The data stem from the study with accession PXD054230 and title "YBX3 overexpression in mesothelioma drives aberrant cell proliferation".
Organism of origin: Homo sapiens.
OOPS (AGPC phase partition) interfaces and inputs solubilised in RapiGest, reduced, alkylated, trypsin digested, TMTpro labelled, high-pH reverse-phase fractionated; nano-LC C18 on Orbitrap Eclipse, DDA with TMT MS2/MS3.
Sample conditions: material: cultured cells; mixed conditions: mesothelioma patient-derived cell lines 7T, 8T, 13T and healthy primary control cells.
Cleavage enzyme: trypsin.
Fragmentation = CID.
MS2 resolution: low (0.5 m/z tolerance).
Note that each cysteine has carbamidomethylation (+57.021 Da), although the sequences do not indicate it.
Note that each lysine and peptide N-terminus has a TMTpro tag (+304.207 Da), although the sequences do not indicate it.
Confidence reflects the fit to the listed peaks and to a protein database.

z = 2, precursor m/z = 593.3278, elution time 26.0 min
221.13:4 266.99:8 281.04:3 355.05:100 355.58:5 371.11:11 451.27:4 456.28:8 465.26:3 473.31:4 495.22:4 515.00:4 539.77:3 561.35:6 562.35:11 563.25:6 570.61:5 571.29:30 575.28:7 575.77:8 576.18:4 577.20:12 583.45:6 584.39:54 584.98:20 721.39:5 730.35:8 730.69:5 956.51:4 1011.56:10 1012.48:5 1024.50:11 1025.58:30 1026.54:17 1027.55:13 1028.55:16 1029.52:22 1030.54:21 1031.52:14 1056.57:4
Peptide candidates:
1. CHQPLAR | fairly confident
Mass error: +0.1 ppm; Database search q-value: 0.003; Protein match: Zyxin (ZYX, Q15942); Location: 387-393; Order taken from the database: H2-Q3, P4-A6
Fragment annotation: 456.28: y4, 465.26: b1, 721.39: y6, 730.35: b3, 1011.56: b6, 1012.48: b6 13C